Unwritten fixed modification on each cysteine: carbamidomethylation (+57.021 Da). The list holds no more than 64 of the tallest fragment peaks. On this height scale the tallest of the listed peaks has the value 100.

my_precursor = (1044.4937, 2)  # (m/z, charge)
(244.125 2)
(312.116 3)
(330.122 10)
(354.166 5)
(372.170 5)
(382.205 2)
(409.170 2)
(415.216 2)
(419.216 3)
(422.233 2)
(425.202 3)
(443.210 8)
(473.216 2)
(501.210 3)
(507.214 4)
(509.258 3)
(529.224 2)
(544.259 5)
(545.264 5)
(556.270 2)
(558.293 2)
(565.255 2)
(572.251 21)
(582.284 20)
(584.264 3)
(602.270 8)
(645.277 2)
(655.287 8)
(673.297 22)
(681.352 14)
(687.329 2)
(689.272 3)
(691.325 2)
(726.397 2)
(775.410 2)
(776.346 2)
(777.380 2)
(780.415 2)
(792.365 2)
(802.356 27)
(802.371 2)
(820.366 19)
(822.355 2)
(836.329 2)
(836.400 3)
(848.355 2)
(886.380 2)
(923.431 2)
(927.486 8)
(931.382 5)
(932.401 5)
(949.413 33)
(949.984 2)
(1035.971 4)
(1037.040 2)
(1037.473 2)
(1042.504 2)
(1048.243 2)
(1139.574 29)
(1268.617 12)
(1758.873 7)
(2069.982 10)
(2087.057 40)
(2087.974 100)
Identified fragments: 312.116 b(3)-H2O | 330.122 b(3) | 354.166 internal-EEL-H2O | 372.170 internal-EEL | 415.216 a(4) | 419.216 y(4) | 425.202 b(4)-H2O | 443.210 b(4) | 544.259 a(5) | 565.255 y(5)-NH3 | 572.251 b(5) | 582.284 y(5) | 655.287 b(6)-H2O | 673.297 b(6) | 681.352 y(6) | 780.415 y(7) | 792.365 a(7) | 802.356 b(7)-H2O | 820.366 b(7) | 927.486 y(8) | 949.413 b(8) | 1035.971 precursor-NH3^2 | 1042.504 y(9) | 1139.574 y(10) | 1268.617 y(11) | 2087.974 precursor
Candidate: AEELETFEPDFVVYNASK (confidence 99%)
Monoisotopic mass: 2086.9735 Da; Error: -0.3 ppm; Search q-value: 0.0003; Neutral mass: 2086.973 Da; Specificity: one end was not made by the enzyme; Order taken from the database: A1-E3, N15-K18

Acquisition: The proteins underwent trypsin digestion.